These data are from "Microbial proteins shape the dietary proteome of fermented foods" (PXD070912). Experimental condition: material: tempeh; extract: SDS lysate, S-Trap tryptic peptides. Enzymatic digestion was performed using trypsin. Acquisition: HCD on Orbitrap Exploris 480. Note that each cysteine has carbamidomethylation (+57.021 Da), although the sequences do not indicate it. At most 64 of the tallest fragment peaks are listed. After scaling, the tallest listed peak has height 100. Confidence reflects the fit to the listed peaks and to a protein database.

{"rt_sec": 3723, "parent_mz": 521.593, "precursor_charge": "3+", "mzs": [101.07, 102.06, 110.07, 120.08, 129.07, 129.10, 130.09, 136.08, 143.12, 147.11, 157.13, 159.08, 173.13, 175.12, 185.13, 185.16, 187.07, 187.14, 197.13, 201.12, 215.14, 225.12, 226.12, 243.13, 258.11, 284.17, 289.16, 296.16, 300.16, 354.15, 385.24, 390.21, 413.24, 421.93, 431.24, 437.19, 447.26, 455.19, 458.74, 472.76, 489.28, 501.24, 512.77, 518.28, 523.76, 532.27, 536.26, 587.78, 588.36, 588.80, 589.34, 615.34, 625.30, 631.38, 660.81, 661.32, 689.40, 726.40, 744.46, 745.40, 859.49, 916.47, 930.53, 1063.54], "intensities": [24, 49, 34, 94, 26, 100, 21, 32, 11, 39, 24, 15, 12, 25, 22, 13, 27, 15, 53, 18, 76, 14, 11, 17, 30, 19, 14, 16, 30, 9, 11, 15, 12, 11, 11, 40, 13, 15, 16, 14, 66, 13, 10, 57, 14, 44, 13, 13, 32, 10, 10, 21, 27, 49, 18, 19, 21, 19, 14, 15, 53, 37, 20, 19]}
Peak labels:
mz,ion
129.10,y1-H2O
120.08,Imm-F
215.14,a2
102.06,a1
532.27,y9^2
147.11,y1
916.47,y8
110.07,Imm-H
258.11,AGE internal
625.30,y11^2
130.09,y1-NH3
284.17,y2
1063.54,y9
660.81,y12^2
243.13,b2
458.74,y8^2
296.16,b3-H2O
745.40,y6
225.12,b2-H2O
523.76,y9-NH3^2
587.78,y10-H2O^2
501.24,y4-NH3
431.24,y3
ID: ELAGEFGNNLSFHK
Estimated confidence: confident, 99%
Calculated monoisotopic mass: 1561.7525 Da | Share of listed intensity explained: 44% | Bonds covered: 8 of 13 | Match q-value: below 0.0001 | Observed mass: 1561.757 Da | Residues the ladder does not order: E1-L2, G4-E5, G7-N8, N9-S11
Apparently also in the isolation window: LADILAGATAK (2+), giving b2 185.13, b3 300.16, b4 413.24, y5 447.26, y7 631.38, y8 744.46, y9 859.49, y10 930.53